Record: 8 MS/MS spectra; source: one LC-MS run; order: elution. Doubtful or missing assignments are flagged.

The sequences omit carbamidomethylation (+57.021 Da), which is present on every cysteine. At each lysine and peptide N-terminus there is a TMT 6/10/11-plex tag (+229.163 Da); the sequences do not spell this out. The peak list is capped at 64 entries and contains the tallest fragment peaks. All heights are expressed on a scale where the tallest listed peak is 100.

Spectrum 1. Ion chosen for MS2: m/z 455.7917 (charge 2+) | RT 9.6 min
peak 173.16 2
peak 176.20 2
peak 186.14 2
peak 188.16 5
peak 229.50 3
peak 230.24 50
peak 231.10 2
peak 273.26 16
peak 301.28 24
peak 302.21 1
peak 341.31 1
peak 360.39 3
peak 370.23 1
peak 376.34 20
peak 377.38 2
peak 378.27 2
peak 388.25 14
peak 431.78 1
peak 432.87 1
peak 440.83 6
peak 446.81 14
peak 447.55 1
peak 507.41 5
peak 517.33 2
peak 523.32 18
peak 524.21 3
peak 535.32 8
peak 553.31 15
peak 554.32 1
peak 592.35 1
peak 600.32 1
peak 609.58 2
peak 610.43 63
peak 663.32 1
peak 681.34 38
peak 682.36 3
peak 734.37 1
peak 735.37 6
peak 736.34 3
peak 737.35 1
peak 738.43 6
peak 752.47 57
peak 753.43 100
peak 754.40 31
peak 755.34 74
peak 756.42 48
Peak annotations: nothing assigned
Candidate: unidentified

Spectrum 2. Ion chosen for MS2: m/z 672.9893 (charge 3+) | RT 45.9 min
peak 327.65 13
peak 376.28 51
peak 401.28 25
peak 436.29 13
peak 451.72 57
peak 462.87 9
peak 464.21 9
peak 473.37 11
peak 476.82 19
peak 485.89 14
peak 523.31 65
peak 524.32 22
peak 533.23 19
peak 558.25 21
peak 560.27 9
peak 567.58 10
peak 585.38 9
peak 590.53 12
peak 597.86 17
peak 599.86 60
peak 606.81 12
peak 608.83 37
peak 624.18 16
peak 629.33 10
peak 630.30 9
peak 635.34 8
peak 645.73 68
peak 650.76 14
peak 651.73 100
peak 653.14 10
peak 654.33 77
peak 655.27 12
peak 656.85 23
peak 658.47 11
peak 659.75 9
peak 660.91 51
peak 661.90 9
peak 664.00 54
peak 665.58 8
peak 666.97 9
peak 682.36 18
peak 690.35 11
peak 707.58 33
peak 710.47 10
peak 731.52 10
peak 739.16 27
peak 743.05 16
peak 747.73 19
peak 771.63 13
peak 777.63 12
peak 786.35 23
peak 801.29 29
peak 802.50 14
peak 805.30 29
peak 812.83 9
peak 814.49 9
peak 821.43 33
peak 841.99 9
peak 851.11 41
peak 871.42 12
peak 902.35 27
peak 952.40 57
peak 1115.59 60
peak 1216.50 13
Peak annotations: y1 (376.28), y2 (523.31), y3 (654.33), y3²⁺ (327.65), y4 (801.29), y4²⁺ (401.28), y5 (902.35), y5²⁺ (451.72), y7²⁺ (606.81), y8²⁺ (664.00), y10²⁺ (777.63), b2 (464.21), b4 (690.35), b5 (805.30), b6 (952.40), b6²⁺ (476.82), b7 (1115.59), b7²⁺ (558.25), b8 (1216.50), b8²⁺ (608.83), b9²⁺ (682.36), b10²⁺ (747.73), b11²⁺ (821.43), b8-H2O²⁺ (599.86), a2 (436.29), y6²⁺ or a3 (533.23), parent-H2O³⁺ (666.97), y2 iso1 (524.32), y3 iso1 (655.27)
Candidate: AYPEDFYTM[Oxidation]MM[Oxidation]K (secure)

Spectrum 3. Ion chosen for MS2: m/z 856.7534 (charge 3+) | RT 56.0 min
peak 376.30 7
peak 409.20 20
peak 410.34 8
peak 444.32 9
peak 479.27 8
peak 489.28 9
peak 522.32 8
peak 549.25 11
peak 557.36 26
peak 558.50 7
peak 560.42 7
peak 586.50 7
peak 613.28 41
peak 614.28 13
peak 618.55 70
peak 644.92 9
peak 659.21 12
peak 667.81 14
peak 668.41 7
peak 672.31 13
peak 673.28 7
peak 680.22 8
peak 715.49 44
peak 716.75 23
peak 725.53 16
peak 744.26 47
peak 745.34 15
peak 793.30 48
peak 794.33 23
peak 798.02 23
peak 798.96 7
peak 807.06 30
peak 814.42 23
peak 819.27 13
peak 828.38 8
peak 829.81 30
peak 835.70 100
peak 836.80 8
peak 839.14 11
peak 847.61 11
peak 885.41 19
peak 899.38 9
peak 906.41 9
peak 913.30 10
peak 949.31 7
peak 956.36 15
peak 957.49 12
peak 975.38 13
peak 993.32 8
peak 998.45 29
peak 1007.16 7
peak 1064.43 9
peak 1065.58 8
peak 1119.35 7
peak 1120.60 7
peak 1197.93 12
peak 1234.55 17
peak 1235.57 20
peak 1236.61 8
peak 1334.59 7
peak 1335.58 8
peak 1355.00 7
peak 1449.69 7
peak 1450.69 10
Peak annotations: y3 (409.20), y5 (613.28), y6 (744.26), y8 (956.36), y9²⁺ (560.42), y10 (1234.55), b2 (444.32), b3 (557.36), b4 (672.31), b5 (819.27), b6 (906.41), b8 (1064.43), b10 (1235.57), b10²⁺ (618.55), b11 (1334.59), b12 (1449.69), b12²⁺ (725.53), b13²⁺ (807.06), b15²⁺ (913.30), b17²⁺ (1007.16), b20²⁺ (1197.93), b7-H2O (975.38), b13-H2O²⁺ (798.02), b14-H2O²⁺ (847.61), b11²⁺ or y11²⁺ (667.81), b3 iso1 (558.50), y5 iso1 (614.28), b4 iso1 (673.28), y6 iso1 (745.34), b10 iso1 (1236.61)
Candidate: TIIDM[Oxidation]SSANGVDYVIMGM[Oxidation]PHR (probable); or TIIDM[Oxidation]SSANGVDYVIM[Oxidation]GMPHR (outside chance)
The peaks do not settle the modification site.

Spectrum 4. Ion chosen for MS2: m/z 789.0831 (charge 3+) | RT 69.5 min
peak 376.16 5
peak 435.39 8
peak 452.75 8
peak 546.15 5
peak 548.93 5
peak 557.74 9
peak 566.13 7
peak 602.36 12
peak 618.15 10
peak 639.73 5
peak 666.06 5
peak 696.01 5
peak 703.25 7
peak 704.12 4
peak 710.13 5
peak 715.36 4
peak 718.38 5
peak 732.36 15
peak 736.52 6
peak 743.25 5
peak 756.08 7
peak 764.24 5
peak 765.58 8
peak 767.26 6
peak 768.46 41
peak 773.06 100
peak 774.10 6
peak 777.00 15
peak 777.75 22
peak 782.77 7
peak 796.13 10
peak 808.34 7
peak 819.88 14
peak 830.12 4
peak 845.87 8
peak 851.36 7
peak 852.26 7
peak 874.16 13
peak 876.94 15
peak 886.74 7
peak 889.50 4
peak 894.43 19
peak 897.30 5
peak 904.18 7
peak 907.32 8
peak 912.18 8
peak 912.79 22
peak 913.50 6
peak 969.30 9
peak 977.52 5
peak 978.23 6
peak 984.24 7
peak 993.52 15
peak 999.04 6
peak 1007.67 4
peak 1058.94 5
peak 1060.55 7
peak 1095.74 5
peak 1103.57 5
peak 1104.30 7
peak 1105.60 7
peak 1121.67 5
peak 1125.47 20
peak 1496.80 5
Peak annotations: y1 (376.16), y4 (732.36), y5²⁺ (435.39), y10²⁺ (736.52), b3 (602.36), b4 (765.58), b5 (894.43), b6 (993.52), b7 (1121.67), b8²⁺ (618.15), b10 (1496.80), y4-NH3 (715.36), b7-H2O (1103.57), b11-H2O²⁺ (808.34), y7-NH3²⁺ or y7-H2O²⁺ (557.74)
Candidate: VSWYEVQLFDHNNQK (secure)

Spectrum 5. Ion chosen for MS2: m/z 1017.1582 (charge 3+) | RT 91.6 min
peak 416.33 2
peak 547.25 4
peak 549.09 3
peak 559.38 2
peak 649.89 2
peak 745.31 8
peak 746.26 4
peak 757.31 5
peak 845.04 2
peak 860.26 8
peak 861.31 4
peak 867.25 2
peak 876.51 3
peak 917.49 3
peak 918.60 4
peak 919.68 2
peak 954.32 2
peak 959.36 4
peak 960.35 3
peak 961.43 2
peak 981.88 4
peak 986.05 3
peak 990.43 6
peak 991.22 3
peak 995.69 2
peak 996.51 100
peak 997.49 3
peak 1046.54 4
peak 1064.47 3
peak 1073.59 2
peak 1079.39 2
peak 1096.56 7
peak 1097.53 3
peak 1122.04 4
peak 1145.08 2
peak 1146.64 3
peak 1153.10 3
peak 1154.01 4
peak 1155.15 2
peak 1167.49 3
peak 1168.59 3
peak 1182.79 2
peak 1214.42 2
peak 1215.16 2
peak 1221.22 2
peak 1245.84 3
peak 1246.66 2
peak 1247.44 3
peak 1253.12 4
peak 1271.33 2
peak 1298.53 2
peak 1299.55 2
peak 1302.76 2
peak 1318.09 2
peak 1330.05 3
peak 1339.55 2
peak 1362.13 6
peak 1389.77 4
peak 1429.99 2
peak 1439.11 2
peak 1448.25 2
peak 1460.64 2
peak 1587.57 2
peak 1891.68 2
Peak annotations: y5 (559.38), y7 (745.31), y8 (860.26), y9 (959.36), y10 (1096.56), y11 (1167.49), b3 (547.25), b5 (757.31), b6 (917.49), b14²⁺ (876.51), b19²⁺ (1153.10), b22²⁺ (1302.76), y10-NH3 (1079.39), y7 iso1 (746.26), y8 iso1 (861.31), y10 iso1 (1097.53), y11 iso1 (1168.59)
Candidate: VSMPICVGATAM[Oxidation]QCMAHVDGELATVR (probable)

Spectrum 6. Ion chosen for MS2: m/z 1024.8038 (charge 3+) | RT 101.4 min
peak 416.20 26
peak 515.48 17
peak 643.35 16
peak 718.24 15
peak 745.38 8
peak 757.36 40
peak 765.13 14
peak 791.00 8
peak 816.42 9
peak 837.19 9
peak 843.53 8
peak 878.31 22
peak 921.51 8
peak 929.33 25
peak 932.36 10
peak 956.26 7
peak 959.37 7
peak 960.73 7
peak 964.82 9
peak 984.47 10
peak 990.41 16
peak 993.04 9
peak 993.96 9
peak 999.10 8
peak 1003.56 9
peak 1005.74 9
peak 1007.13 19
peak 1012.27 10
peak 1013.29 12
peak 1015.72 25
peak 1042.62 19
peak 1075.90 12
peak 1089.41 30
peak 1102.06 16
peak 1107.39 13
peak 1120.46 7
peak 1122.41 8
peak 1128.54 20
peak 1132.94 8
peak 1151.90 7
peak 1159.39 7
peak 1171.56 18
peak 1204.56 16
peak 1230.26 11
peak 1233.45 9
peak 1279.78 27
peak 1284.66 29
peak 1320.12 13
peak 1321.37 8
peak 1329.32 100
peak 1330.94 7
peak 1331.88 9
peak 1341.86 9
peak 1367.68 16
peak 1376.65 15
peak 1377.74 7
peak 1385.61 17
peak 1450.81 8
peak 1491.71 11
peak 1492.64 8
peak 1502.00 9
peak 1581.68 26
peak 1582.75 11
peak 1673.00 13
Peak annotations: y3 (416.20), y5 (643.35), y6 (757.36), y11 (1376.65), y12 (1491.71), b6 (990.41), b7 (1089.41), b8 (1204.56), b9 (1367.68), b11 (1581.68), b16²⁺ (1102.06), b19²⁺ (1279.78), b20²⁺ (1329.32), b21²⁺ (1385.61), b20-H2O²⁺ (1320.12), y11 iso1 (1377.74), y12 iso1 (1492.64), b11 iso1 (1582.75)
Candidate: FSYDTFVDYDVDEDDM[Oxidation]INQVLQR (secure)

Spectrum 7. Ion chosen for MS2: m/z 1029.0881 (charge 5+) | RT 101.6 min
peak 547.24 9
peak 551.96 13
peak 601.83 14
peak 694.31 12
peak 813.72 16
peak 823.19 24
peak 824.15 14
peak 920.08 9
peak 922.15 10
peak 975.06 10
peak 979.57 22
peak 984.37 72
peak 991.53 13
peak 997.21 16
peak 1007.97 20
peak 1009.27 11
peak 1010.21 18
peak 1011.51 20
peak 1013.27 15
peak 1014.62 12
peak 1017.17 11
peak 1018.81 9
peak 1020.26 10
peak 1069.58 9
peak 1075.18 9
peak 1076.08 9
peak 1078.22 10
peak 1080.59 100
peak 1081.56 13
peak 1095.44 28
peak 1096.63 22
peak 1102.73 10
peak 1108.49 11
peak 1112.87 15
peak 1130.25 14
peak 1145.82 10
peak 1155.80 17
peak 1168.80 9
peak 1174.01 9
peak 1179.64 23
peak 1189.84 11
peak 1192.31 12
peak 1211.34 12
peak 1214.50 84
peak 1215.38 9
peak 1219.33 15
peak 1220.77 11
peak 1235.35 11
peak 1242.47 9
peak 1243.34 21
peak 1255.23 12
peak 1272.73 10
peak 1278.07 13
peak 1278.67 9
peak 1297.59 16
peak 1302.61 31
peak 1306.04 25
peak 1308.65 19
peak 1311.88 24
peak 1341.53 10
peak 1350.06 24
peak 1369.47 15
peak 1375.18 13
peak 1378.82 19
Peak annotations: nothing assigned
Candidate: unknown

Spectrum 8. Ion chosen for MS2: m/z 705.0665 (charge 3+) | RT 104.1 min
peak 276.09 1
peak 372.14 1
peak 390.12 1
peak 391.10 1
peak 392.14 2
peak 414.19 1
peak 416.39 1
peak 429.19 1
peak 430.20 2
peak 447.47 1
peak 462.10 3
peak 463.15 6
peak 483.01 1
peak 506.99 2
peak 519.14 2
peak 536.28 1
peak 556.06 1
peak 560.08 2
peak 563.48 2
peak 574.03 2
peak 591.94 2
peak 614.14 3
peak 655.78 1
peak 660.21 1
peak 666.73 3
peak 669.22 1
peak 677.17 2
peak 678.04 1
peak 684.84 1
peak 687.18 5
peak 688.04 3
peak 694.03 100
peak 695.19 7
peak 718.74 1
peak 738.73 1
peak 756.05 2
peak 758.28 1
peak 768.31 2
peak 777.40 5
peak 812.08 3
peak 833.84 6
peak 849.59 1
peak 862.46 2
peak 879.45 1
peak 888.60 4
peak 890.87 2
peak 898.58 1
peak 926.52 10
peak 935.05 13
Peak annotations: nothing assigned
Candidate: unidentified

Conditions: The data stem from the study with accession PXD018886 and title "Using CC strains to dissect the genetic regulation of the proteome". Species sampled: Mus musculus. Conditions of this sample: material: liver; strain: Collaborative Cross inbred strains (mixed); mixed: 10 Collaborative Cross mice of both sexes plus pooled reference channel. Enzyme used for proteolysis: trypsin. Recorded with CID fragmentation (instrument: Orbitrap Fusion Lumos). Expect fragment mass errors of up to 0.5 m/z.